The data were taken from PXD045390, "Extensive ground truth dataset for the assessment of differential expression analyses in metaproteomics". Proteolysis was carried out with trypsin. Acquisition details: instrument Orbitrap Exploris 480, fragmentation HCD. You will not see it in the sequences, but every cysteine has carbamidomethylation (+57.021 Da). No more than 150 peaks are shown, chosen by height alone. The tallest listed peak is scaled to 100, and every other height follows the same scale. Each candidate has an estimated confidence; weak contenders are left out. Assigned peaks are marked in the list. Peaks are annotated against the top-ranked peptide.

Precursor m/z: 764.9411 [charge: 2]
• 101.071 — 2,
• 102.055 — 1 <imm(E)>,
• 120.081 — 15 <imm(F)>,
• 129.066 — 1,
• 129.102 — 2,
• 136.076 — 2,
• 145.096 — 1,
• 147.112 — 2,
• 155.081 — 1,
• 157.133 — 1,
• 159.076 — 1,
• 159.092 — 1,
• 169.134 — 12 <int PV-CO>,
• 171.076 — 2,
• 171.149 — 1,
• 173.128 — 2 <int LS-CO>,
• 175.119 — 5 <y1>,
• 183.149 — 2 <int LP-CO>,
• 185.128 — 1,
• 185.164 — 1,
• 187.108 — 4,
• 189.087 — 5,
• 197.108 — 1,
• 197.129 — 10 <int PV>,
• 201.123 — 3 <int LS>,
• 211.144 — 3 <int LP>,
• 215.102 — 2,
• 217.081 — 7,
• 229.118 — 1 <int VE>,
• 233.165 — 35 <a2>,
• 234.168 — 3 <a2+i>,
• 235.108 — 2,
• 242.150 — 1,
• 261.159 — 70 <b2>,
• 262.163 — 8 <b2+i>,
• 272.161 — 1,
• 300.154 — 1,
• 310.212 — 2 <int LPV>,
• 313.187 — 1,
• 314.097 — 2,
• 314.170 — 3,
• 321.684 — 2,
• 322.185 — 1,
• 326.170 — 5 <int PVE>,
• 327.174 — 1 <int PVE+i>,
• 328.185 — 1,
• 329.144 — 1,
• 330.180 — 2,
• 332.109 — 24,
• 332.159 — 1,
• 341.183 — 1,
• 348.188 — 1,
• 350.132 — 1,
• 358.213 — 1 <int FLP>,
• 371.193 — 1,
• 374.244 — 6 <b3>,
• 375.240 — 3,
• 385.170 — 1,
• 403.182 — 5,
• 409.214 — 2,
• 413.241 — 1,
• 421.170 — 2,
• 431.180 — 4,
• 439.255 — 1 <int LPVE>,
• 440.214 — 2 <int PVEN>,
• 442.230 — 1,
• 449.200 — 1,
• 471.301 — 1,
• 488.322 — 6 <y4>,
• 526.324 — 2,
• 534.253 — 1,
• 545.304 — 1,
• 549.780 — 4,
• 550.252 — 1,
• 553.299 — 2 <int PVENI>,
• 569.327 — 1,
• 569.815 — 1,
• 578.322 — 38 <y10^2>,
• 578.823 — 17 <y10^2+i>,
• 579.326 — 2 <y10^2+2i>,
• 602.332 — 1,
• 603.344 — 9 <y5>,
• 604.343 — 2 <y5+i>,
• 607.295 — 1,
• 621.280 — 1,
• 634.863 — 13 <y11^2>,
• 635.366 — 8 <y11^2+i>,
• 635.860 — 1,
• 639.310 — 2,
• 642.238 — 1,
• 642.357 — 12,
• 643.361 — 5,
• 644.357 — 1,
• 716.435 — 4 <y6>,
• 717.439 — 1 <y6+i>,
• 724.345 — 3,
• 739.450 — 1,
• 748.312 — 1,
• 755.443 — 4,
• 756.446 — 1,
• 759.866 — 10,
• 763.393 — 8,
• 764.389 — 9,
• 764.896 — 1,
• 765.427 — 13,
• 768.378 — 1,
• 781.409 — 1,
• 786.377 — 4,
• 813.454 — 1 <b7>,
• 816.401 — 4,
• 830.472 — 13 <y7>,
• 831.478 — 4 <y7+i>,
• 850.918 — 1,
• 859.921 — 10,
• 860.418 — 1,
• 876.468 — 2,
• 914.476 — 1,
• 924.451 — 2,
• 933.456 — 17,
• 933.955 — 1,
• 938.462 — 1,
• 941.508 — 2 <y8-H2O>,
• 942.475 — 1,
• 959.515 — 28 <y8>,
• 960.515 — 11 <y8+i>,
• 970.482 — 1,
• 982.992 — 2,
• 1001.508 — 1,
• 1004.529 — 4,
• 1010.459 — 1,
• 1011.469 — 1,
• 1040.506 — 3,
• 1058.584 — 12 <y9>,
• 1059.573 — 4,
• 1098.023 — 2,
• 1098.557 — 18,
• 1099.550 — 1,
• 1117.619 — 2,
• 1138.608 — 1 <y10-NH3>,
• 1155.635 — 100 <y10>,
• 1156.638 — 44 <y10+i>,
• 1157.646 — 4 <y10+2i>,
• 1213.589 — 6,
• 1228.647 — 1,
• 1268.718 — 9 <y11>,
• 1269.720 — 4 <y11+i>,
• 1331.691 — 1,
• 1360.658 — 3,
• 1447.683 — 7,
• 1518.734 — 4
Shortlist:
1. LFLPVENIDLLSR 99%
Mods: none | Elemental formula: C71H117N17O20 | Theoretical neutral mass: 1527.8661 Da | Explained intensity: 63% | Backbone bonds with an ion: 9 of 12 | Observed mass: 1527.868 Da | Order not fixed by the main ion series: L1-F2, L10-S12